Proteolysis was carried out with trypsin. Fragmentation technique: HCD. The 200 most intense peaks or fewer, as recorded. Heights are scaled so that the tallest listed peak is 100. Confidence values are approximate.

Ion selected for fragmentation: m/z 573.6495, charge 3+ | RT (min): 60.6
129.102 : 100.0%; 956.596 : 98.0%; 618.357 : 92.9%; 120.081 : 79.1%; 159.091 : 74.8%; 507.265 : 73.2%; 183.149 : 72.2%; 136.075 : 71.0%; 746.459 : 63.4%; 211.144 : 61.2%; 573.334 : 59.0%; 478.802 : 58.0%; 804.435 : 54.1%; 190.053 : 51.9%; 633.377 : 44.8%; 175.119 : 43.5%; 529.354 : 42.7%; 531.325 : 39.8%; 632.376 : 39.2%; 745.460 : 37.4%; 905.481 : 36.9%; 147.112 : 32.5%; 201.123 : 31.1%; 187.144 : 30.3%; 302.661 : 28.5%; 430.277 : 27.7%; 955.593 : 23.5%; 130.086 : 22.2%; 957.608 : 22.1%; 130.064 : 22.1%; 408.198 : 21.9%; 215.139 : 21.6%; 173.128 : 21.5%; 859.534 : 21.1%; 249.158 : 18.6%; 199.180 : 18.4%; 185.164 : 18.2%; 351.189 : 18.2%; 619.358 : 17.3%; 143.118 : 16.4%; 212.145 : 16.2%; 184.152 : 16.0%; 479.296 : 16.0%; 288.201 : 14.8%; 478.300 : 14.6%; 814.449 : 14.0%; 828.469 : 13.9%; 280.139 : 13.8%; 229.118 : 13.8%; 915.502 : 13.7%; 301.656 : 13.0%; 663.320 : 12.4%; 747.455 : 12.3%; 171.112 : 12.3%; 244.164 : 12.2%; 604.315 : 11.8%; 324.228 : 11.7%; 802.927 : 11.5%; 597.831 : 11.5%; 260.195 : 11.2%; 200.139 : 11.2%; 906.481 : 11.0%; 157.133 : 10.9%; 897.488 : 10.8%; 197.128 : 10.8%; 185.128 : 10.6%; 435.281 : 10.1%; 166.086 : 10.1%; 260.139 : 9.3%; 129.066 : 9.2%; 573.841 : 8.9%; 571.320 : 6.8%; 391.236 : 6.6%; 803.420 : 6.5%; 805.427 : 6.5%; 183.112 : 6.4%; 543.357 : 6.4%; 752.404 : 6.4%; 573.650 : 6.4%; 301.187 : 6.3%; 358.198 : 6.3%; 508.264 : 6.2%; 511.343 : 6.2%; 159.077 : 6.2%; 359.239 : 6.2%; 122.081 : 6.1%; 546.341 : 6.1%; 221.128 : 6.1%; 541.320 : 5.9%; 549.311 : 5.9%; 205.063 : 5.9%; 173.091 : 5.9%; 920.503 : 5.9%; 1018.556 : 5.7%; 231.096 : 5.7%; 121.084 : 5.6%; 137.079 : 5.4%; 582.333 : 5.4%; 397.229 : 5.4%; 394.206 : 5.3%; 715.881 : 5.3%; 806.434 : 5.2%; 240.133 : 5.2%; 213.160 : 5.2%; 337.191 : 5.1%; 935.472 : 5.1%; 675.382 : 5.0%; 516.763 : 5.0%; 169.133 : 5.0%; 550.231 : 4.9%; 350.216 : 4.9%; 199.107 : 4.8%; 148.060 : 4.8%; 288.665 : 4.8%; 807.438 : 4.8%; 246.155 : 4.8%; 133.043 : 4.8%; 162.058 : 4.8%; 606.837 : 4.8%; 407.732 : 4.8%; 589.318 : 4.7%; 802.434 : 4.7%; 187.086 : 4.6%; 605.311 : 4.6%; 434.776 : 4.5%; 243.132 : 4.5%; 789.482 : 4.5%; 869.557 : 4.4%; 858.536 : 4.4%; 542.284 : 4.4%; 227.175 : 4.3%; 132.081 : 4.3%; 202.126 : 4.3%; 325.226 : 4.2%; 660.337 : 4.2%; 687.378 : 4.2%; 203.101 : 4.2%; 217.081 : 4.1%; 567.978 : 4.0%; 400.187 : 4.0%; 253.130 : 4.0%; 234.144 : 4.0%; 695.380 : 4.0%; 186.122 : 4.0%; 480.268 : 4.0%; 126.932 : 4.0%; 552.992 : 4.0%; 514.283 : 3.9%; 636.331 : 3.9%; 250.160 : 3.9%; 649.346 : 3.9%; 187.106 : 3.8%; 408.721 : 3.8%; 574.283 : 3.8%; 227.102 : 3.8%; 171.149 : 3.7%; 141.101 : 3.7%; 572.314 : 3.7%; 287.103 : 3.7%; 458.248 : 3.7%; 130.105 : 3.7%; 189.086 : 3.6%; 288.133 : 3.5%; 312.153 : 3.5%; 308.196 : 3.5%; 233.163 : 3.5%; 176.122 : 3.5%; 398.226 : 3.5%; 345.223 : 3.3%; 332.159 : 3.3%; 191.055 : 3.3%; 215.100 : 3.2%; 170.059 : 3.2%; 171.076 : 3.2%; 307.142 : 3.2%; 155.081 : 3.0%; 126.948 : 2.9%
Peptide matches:
1. AAHQVPPLTWSTALAR [99%]
Modifications: none
Formula: C78H123N23O21
Monoisotopic mass: 1717.9264 Da
Cleavages seen: 13 of 15
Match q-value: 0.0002
Neutral mass: 1717.927 Da
Identified fragments:
ion	m/z
immonium W	159.091
y1+	175.119
y1+ 13C	176.122
y2+	246.155
b3+	280.139
b6++	302.661
internal PPL	308.196
b7++	351.189
y3+	359.239
y7-NH3++	394.206
b8++	407.732
b4+	408.198
y4+	430.277
b9++	458.248
b5+	507.265
b5+ 13C	508.264
y5+	531.325
b10-H2O++	542.284
y10-H2O++	549.311
precursor-NH3+++	567.978
precursor+++	573.650
y11-H2O++	597.831
b6+	604.315
y11++	606.837
y6+	618.357
y6+ 13C	619.358
b12-H2O++	636.331
y7+	804.435
b8+	814.449
b9-H2O+	897.488
y8+	905.481
y8+ 13C	906.481
b9+	915.502
y9+	1018.556